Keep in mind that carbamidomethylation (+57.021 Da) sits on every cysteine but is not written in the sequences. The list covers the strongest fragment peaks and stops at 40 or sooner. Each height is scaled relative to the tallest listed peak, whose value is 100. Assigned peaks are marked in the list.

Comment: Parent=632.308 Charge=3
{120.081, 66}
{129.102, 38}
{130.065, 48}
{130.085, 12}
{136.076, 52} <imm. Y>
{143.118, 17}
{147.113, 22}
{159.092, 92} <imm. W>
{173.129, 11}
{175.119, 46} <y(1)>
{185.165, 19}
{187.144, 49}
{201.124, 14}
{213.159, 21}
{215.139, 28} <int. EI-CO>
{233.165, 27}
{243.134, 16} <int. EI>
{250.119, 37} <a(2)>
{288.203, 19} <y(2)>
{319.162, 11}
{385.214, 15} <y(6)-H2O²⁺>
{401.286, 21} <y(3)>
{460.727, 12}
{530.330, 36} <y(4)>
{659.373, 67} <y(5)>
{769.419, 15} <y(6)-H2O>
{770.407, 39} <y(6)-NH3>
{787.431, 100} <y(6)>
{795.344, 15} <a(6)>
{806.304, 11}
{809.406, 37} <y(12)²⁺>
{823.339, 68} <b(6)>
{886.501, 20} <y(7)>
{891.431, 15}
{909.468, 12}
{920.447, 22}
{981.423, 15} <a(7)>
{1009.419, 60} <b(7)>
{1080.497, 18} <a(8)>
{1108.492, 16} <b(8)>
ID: NYMREEWVQEEILR (prob. 0.99)
Mods: none; Monoisotopic mass: 1893.9043 Da; Matched intensity: 66%; Bonds covered: 9 of 13; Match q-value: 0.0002; Precursor neutral mass: 1893.902 Da; Order not shown by the fragments: N1-Y2, M3-E6

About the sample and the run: Recorded for this sample: organism: Metallosphaera javensis; material: whole cells; treatment: none (host monoculture). Digestion of the proteins employed trypsin. The measurements used Orbitrap Exploris 480 as the mass spectrometer and HCD for fragmentation.